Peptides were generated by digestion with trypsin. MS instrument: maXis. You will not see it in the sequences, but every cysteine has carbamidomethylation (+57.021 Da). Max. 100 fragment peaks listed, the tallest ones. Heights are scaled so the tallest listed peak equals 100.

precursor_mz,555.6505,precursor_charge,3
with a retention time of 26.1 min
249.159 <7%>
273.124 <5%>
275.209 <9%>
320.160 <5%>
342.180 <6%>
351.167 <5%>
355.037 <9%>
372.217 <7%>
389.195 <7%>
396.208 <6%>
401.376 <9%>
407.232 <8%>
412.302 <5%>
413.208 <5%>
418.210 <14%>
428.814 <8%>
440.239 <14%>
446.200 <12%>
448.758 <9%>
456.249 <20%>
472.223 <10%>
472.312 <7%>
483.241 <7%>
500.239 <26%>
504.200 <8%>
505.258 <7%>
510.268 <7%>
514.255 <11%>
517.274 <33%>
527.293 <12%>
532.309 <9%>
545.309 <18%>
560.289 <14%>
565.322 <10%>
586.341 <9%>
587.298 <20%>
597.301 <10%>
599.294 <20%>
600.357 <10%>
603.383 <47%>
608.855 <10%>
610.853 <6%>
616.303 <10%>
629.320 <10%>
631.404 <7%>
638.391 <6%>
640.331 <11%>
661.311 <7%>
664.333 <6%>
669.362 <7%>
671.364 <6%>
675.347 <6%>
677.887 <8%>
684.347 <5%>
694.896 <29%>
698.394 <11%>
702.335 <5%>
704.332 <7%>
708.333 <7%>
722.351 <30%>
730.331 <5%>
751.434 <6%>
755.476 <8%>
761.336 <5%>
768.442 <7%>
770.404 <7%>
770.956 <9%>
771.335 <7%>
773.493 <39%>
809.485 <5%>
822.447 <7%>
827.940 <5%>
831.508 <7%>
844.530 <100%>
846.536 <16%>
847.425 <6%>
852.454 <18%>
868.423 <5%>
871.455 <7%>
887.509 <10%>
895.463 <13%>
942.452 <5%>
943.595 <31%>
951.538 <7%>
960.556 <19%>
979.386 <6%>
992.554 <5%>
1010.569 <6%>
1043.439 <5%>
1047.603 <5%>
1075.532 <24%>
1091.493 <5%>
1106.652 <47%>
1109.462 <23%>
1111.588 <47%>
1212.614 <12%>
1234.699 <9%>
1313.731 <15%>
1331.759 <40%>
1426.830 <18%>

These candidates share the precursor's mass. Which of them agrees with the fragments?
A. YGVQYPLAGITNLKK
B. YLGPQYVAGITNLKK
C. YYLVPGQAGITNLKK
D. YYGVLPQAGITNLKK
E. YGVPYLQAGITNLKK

B, sequence YLGPQYVAGITNLKK. b and y ions that find a matching peak: 7 for A, 11 for B, 5 for C, 5 for D and 6 for E.

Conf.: very high
Fragment assignments:
275.209,y2
603.383,y5
773.493,y7
844.530,y8
943.595,y9
1106.652,y10
1234.699,y11
1331.759,y12
694.896,y13²⁺
751.434,y14²⁺
722.351,b6
755.476,y7-H2O
545.309,y10-NH3²⁺
608.855,y11-H2O²⁺
704.332,b6-H2O
249.159,a2
446.200,internal-GPQY